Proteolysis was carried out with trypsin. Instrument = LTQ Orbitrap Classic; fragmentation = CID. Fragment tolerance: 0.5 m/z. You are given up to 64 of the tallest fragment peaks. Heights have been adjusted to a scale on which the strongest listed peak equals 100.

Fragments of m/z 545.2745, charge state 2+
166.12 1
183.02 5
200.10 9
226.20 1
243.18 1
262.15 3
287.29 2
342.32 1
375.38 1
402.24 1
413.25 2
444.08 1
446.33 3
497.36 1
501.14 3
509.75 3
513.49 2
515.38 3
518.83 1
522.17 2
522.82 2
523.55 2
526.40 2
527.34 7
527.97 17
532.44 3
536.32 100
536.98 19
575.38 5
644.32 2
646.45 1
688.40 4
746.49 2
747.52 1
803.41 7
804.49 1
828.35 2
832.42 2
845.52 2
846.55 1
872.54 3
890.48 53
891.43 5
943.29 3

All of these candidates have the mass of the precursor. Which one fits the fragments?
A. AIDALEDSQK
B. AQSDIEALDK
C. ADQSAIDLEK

Which one? B, AQSDIEALDK. For the b and y ions, the match counts are 2 for A, 15 for B and 4 for C.

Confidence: 99%
Peak annotations: {"183.02": "b2-NH3", "200.10": "b2", "262.15": "y2", "446.33": "y4", "509.75": "y9^2", "515.38": "b5", "536.32": "prec-H2O^2", "575.38": "y5", "688.40": "y6", "803.41": "y7", "804.49": "y7+i", "828.35": "b8", "872.54": "y8-H2O", "890.48": "y8", "891.43": "y8+i", "943.29": "b9"}